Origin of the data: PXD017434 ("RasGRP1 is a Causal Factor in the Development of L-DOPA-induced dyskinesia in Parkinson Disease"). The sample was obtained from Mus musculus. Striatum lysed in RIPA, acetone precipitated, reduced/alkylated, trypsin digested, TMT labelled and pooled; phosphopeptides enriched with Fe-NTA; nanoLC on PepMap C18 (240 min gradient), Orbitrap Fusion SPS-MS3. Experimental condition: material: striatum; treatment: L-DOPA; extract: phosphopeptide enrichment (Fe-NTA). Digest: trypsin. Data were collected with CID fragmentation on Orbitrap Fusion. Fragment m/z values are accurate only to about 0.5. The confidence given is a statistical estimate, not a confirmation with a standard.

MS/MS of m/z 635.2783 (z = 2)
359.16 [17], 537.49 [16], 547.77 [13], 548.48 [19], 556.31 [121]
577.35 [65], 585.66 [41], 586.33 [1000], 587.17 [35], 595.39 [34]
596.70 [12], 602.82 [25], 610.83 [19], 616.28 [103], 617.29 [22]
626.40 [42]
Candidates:
- (+229.16)-EQS(+79.97)PC(+57.02)PSR | good
Elemental formula: C45[13C]4H82N14[15N]O20PS | Calculated mass: 1268.5423 Da | Intensity explained: 79% | Bond coverage: 1 of 7 | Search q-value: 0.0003 | Protein: Acid-sensing ion channel 4 (Asic4, Q7TNS7) | Location: 501-508 | Taxon: Mus musculus | Observed mass: 1268.542 Da | Residues the ladder does not order: E1-S3, P4-R8
Fragment matches: [(556.31, "b3-H3PO4"), (586.33, "p-H3PO4 2+"), (616.28, "y5"), (617.29, "y5 isotope")]